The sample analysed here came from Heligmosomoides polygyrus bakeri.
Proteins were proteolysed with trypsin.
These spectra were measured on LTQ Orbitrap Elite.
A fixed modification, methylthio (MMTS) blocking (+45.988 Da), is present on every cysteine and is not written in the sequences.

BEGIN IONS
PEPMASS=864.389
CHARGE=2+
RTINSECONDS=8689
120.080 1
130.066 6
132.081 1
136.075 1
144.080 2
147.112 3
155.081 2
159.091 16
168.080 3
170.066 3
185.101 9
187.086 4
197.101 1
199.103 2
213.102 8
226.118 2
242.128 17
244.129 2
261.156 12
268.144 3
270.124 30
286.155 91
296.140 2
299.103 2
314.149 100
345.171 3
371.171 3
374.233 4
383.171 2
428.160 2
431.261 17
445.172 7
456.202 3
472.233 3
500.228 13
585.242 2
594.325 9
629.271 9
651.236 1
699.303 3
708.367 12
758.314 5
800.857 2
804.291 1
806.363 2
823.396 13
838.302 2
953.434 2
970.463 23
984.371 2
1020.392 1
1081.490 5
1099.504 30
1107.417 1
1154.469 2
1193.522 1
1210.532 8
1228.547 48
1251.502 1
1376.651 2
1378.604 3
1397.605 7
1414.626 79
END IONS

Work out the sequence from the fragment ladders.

Since the precursor at m/z 864.389 has charge 2+, its neutral mass is 1726.763 Da.

y ladder from the C-terminus, baseline water + proton = 19.018:
y1 147.112: +128.094 = K
y2 261.156: +114.044 = N
y4 431.261: +170.105 = a gap that fits A + V, or G + L/I (order open)
y5 594.325: +163.064 = Y
y6 708.367: +114.042 = N
y7 823.396: +115.029 = D
y8 970.463: +147.067 = F
y9 1099.504: +129.041 = E
y10 1228.547: +129.043 = E
y11 1414.626: +186.079 = W
MH+ exceeds the last y ion by 313.14, corresponding to an unread stretch

b ions: N-terminus first, starting mass one proton (1.007):
b(n) 314.149: +313.142 = an unread stretch
b(n) 500.228: +186.079 = W
b(n) 629.271: +129.043 = E
b(n) 758.314: +129.043 = E

The steps fix [gap 313.142]WEEFDNY[gap 170.105]NK, where a mass stands for residues that they leave open.

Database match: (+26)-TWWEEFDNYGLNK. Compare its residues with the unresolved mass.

(+26)-TW accounts for the 313.142 gap (calc. 313.143).
GL accounts for the 170.105 gap (calc. 170.106).
Its calculated mass is 1726.763 Da, and the precursor gives 1726.763.

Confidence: fairly confident
Annotation: immonium F at 120.080, immonium Y at 136.075, y1 at 147.112, immonium W at 159.091, y2-NH3 at 244.129, y2 at 261.156, a2 at 286.155, b2-H2O at 296.140, b2 at 314.149, y4 at 431.261, internal WEE at 445.172, a3 at 472.233, b3 at 500.228, y5 at 594.325, b4 at 629.271, y11-NH3++ at 699.303, y6 at 708.367, b5 at 758.314, y12++ at 800.857, y7-NH3 at 806.363, y7 at 823.396, y8-NH3 at 953.434, y8 at 970.463, y9-H2O at 1081.490, y9 at 1099.504, y10-H2O at 1210.532, y10 at 1228.547, y11-NH3 at 1397.605, y11 at 1414.626